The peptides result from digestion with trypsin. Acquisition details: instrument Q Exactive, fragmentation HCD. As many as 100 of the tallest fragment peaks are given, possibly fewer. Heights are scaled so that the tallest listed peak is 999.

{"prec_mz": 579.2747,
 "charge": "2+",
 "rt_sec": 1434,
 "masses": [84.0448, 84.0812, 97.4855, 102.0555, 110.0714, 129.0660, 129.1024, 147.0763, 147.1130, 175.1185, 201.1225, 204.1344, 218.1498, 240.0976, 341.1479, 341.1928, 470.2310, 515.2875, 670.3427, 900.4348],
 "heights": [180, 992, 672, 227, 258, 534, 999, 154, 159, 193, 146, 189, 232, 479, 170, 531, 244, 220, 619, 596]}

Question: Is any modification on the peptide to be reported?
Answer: No modification to report.

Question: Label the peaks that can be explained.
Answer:
y1 147.1130
y2 204.1344
y3 341.1928
y4 470.2310
y6 670.3427
y8 900.4348
y1-H2O 129.1024
b2-H2O 240.0976
b3-H2O 341.1479
a1 102.0555
internal-SI 201.1225
imm E-H2O 84.0448
imm K-NH3 84.0812
imm H 110.0714

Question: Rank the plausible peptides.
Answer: EQTESIEHGK
ID confidence: 99%

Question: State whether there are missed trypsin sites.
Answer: Missed cleavages: none.

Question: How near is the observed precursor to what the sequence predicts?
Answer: Calculation gives m/z 579.2753, hence an error of -1.0 ppm.

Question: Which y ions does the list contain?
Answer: y1, y2, y3, y4, y6 and y8.